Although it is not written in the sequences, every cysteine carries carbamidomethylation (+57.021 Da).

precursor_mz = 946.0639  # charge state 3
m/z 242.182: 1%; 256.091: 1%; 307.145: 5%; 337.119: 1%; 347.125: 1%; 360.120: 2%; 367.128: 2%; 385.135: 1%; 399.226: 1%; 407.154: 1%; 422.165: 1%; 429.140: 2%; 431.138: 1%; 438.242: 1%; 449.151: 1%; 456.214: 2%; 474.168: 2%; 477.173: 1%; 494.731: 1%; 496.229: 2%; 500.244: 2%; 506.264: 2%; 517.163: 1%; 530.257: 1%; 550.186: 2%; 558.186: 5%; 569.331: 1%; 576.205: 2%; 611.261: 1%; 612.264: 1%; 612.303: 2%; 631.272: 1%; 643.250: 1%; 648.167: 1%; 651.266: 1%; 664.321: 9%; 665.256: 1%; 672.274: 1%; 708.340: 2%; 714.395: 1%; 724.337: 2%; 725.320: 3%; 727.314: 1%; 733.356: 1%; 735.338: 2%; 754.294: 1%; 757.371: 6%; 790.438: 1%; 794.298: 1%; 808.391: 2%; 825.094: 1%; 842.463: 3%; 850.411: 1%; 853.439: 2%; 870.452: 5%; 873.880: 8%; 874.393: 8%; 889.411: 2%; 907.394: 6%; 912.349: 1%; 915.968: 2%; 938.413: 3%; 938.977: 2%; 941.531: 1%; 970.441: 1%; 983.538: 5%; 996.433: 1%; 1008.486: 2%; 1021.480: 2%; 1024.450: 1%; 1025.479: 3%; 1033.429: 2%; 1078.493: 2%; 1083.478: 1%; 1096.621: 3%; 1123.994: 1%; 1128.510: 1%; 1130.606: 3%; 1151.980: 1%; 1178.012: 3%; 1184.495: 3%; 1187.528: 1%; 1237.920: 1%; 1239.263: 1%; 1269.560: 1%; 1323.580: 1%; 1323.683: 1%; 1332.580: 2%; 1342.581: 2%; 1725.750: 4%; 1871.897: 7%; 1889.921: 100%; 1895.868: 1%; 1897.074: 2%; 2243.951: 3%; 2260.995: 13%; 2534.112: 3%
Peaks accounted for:
- y5, 506.264
- y7, 664.321
- y8, 850.411
- y10, 1024.450
- y11, 1184.495
- y13, 1342.581
- y22, 2260.995
- y25, 2534.112
- b3, 360.120
- b5, 576.205
- y14-H2O²⁺, 727.314
- y22-NH3, 2243.951
- y26-NH3²⁺, 1323.580
- b4-H2O, 429.140
- b5-H2O, 558.186
- b7-H2O, 754.294
- b10-H2O, 1033.429
First choice: (+42.01)-MEGSEPVAAHQGEEASCSSWGTGSTNK
Match confidence: 0.90
PTMs: acetylation on the N-terminus
Calculated monoisotopic mass: 2835.1712 Da
Error: -0.5 ppm
Intensity explained: 17%
Cleavages seen: 9 of 26
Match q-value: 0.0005
Taxon: Homo sapiens
Residues the ladder does not order: M1-E2, S4-E5, P6-E14, A15-S16, G21-T22, G23-K27

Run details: Taxon: Homo sapiens. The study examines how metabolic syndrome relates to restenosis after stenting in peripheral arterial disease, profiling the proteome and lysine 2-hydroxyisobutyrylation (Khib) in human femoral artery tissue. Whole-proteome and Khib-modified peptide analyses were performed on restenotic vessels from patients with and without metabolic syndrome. Protease: trypsin. Mass spectrometer used: timsTOF Pro. Multiply charged fragments may be listed at their singly charged m/z, since the data were charge-deconvoluted.